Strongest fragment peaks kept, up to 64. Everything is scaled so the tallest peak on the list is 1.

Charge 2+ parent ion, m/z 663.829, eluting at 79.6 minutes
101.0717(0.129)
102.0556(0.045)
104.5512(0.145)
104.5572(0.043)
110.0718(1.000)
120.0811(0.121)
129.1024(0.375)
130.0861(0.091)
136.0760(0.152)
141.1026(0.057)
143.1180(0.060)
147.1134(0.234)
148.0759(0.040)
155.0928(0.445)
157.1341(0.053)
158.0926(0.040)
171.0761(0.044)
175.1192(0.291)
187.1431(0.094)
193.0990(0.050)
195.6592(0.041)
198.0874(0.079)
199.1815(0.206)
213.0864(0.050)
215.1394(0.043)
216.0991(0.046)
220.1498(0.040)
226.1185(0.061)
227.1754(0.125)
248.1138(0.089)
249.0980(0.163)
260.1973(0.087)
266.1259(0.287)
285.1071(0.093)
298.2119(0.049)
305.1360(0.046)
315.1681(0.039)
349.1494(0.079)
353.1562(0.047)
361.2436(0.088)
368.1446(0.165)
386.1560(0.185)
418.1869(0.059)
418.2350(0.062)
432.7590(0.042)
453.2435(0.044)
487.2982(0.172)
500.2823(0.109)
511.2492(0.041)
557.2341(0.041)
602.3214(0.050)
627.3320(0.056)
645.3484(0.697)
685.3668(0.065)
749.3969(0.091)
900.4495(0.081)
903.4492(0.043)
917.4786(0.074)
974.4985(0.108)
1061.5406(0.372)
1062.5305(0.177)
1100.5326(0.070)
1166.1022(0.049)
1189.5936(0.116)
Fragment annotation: y1 (175.1192) | y4 (487.2982) | y5 (602.3214) | y6 (749.3969) | y8 (917.4786) | y9 (974.4985) | y10 (1061.5406) | y11 (1189.5936) | b2 (266.1259) | b3 (353.1562) | y1-NH3 (158.0926) | y8-NH3 (900.4495) | b2-H2O (248.1138) | b2-NH3 (249.0980) | int. GPA (226.1185) | Imm-Q (101.0717) | Imm-H (110.0718) | Imm-F (120.0811)
Top hit: HQSGPAFDLQAR (confidence 0.99)
Molecular formula: C57H87N19O18
Calculated monoisotopic mass: 1325.6476 Da
Bond coverage: 8 of 11
Source protein: PF11924 family protein (L490_4966, A0ABR4RGZ7)
Residues: 304-315

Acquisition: Organism of origin: Bordetella bronchiseptica. The sample: material: cells; medium: Stainer-Scholte medium. The digesting enzyme was trypsin. The spectra were recorded on Q Exactive.